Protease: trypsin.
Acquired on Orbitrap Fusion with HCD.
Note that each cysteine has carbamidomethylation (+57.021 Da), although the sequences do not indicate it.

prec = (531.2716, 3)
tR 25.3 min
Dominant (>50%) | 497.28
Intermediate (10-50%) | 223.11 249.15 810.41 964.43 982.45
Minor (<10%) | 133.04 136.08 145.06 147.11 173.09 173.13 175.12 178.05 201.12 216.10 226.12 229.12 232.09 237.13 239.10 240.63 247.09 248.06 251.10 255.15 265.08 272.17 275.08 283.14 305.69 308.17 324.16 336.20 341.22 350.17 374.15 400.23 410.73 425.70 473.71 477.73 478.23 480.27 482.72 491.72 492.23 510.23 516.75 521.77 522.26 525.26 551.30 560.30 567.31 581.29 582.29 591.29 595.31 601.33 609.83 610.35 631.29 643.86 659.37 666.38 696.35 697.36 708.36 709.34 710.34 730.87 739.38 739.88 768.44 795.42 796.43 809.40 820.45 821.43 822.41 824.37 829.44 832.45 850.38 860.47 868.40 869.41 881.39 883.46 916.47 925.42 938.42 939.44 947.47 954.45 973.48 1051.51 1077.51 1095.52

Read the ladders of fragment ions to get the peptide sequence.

The precursor's neutral mass is 1590.793 Da, given m/z 531.2716 and charge 3+.

y ladder as read from the C-terminus, with water plus a proton (19.018) as the base:
y1 175.12: +156.10 = R
y2 272.17: +97.05 = P
y3 400.23: +128.06 = Q
y4 497.28: +97.05 = P
y? 768.44: +271.16 = an unassigned stretch
y? 883.46: +115.02 = D
Spacing between the final y ion and MH+: 708.34 = an unassigned stretch

Take a proton (1.007) as the start and read the b series from the N-terminus:
b? 275.08: +274.07 = perhaps C(+57.02) + N (order unknown)
b? 374.15: +99.07 = V
b? 709.34: +335.19 = an unassigned stretch
b? 824.37: +115.03 = D
b? 881.39: +57.02 = G
b? 982.45: +101.06 = T
b? 1095.52: +113.07 = L/I

Combined: <gap 274.07>V<gap 335.19>DGTLPQPR. These steps give only the mass of each gap. Read L as L or I.

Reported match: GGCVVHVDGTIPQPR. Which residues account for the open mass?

- GGC[Carbamidomethyl]: calculated 274.074, observed 274.07
- VHV: calculated 335.196, observed 335.19
Calculated mass 1590.794 Da; observed 1590.793 Da.

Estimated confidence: 99%
Assignments:
133.04: immonium C(cam)
175.12: y1
226.12: int. PQ
237.13: int. VH
240.63: y4-NH3^2+
247.09: a3
249.15: y4^2+
255.15: y2-NH3
272.17: y2
275.08: b3
305.69: y5^2+
336.20: int. VVH
374.15: b4
400.23: y3
482.72: b10-H2O^2+
491.72: b10^2+
497.28: y4
525.26: precursor-H2O^3+
560.30: y10^2+
609.83: y11^2+
659.37: y12^2+
709.34: b7
730.87: y13-NH3^2+
739.38: y13^2+
739.88: y13^2+ 13C
768.44: y7
824.37: b8
881.39: b9
883.46: y8
954.45: a10
964.43: b10-H2O
982.45: b10
1077.51: b11-H2O
1095.52: b11